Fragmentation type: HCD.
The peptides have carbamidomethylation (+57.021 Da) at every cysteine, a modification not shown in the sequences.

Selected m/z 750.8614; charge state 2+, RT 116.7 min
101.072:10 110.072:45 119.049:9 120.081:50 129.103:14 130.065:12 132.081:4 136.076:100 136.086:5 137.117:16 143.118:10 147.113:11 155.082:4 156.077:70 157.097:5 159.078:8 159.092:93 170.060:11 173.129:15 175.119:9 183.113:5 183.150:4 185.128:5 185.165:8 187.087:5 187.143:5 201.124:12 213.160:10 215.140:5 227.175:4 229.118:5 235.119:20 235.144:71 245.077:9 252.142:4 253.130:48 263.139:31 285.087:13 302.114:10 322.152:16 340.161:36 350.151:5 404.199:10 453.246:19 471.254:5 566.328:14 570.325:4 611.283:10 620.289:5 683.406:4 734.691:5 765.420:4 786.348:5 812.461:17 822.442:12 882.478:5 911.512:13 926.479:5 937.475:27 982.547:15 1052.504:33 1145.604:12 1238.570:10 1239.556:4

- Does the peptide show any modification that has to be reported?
  Affirmative: deamidation on N5.

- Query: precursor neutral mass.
  1499.708 Da, found by subtracting 1.00728 from the m/z and multiplying the difference by 2.

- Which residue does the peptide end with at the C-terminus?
  Histidine, written H.

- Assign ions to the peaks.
  y1+ +H 156.077
y2+ +P 253.130
y3+ +S 340.161
y4+ +I 453.246
y5+ +I 566.328
y7+ +AQ 765.420
y8+ +G 822.442
y9+ +N(deam) 937.475
y10+ +D 1052.504
y11+ +W 1238.570
b2+ +VY 263.139
y2-H2O+ 235.119
y3-H2O+ 322.152
y11-NH3++ 611.283
a2+ 235.144
IS-CO internal 173.129
IS-H2O internal 183.113
IS internal 201.124
II internal 227.175
WD internal 302.114
YW internal 350.151
imm. Q 101.072
imm. H 110.072
imm. Y 136.076
imm. W 159.092

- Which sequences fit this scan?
  VYWDN(deam)GAQIISPH 99%

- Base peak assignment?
  m/z 136.076 is identified as imm. Y, representing the immonium ion of tyrosine.

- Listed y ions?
  y1, y2, y3, y4, y5, y7, y8, y9, y10 and y11.

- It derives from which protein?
  Phosphopentomutase (PGM2, Q96G03), residues 176 to 188.